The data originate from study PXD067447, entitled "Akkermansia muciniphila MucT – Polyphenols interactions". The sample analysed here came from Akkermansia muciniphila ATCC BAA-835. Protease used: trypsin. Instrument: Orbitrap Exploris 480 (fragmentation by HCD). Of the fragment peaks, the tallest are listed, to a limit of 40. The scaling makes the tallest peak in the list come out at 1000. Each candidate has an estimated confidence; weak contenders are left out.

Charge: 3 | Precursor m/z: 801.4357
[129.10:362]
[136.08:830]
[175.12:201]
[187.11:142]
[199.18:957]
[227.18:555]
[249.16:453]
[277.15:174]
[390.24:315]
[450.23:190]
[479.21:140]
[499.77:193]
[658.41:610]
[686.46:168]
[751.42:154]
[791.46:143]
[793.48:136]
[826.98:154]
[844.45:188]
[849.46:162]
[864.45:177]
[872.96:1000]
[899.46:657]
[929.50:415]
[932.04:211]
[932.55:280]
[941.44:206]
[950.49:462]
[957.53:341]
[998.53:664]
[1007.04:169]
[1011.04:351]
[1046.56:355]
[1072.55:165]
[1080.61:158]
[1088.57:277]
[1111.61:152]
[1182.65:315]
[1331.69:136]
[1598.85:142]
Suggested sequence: LIYISDVPGIMKDPSDPSTLIK
P(correct): 0.90
Mods: none
Monoisotopic mass: 2401.2814 Da
Precursor error: +1.6 ppm
Matched intensity: 56%
Bonds covered: 9 of 21
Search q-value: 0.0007
Source protein: Acetylglutamate kinase (argB, B2URE3)
Location: 208-229
Organism: Akkermansia muciniphila
Measured neutral mass: 2401.285 Da
Residues whose order the peaks leave open: S5-D6, P8-I10, M11-K12, P14-D16, P17-K22
Interpreted peaks:
y1-H2O: 129.10
imm. Y: 136.08
a2: 199.18
b2: 227.18
internal IY-CO: 249.16
internal IY: 277.15
b3: 390.24
internal YISD: 479.21
y6: 658.41
y16^2: 849.46
y18^2: 950.49
y9: 957.53
y19-NH3^2: 998.53
y19^2: 1007.04
y10: 1072.55
y20^2: 1088.57
y11-H2O: 1182.65
y12: 1331.69
y15: 1598.85
Looks chimeric with: VRLTNGEEVIAYIGGEGHNLQEHSIVLVR [z=4] - y1 175.12, y6 686.46, b8 899.46, y9 1080.61, b10 1111.61